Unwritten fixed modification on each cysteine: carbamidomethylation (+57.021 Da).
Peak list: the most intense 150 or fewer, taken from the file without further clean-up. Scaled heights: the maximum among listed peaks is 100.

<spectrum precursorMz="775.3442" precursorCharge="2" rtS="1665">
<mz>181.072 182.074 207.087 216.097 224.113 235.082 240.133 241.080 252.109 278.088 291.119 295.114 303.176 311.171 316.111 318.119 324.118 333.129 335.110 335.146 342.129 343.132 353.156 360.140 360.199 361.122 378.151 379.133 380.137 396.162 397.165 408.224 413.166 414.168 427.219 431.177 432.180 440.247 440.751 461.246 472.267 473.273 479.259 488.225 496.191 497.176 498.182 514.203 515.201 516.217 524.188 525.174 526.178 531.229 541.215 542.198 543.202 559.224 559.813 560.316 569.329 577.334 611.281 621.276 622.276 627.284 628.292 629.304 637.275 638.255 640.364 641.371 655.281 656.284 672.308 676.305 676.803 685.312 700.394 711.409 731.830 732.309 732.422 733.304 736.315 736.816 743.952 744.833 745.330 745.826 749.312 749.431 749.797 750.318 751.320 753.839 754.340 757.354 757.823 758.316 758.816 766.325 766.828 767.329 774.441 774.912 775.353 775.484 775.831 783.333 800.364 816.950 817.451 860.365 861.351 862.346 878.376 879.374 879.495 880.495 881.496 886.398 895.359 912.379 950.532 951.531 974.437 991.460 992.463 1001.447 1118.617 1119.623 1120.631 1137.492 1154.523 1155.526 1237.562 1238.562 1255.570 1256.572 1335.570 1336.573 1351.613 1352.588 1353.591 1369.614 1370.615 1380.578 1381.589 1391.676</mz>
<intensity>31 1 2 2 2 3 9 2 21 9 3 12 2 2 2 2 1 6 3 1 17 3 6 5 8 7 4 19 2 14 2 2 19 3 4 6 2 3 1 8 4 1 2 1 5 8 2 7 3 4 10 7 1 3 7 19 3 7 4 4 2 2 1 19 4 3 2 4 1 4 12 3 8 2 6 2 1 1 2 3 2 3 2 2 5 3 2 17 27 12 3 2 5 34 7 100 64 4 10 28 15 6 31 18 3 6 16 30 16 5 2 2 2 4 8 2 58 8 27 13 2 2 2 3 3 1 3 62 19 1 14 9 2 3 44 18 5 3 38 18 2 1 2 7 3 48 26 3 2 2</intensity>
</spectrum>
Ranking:
1. [+43.0058]-HNTYLQECTGQR [0.99]
Calculated monoisotopic mass: 1548.6739 Da; Error: -0.1 ppm; Share of listed intensity explained: 49%; Protein: E3 ubiquitin-protein ligase UBR4 (UBR4, Q5T4S7); Residues: 4939-4950; Species: Homo sapiens; Precursor neutral mass: 1548.674 Da; Residues whose order the peaks leave open: Q11-R12
Matched peaks:
mz,ion
181.072,b1
182.074,b1 13C
216.097,internal NT
278.088,b2-NH3
295.114,b2
303.176,y2
360.199,y3
378.151,b3-H2O
379.133,b3-NH3
380.137,b3-NH3 13C
396.162,b3
397.165,b3 13C
431.177,y7-NH3^2
461.246,y4
531.229,a4
541.215,b4-H2O
542.198,b4-NH3
543.202,b4-NH3 13C
559.224,b4
621.276,y5
622.276,y5 13C
655.281,b5-NH3
656.284,b5-NH3 13C
672.308,b5
676.305,y11-H2O^2
676.803,y11-H2O^2 13C
685.312,y11^2
732.309,y6-H2O
750.318,y6
751.320,y6 13C
766.828,parent-NH3^2
767.329,parent-NH3^2 13C
783.333,b6-NH3
800.364,b6
860.365,y7-H2O
861.351,y7-NH3
862.346,y7-NH3 13C
878.376,y7
879.374,y7 13C
912.379,b7-NH3
974.437,y8-NH3
991.460,y8
992.463,y8 13C
1137.492,y9-NH3
1154.523,y9
1155.526,y9 13C
1237.562,y10-H2O
1238.562,y10-H2O 13C
1255.570,y10
1256.572,y10 13C
1351.613,y11-H2O
1352.588,y11-NH3
1353.591,y11-NH3 13C
1369.614,y11
1370.615,y11 13C

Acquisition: Taxon: Homo sapiens. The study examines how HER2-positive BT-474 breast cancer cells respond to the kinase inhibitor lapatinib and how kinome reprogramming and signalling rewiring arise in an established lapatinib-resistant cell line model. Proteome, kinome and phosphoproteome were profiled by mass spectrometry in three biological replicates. Experimental condition: strain: BT-474; material: cultured breast cancer cells; extract: full proteome, hydrophilic strong anion exchange fractionation; fraction: 7. The digesting enzyme was trypsin. Dissociation method: HCD.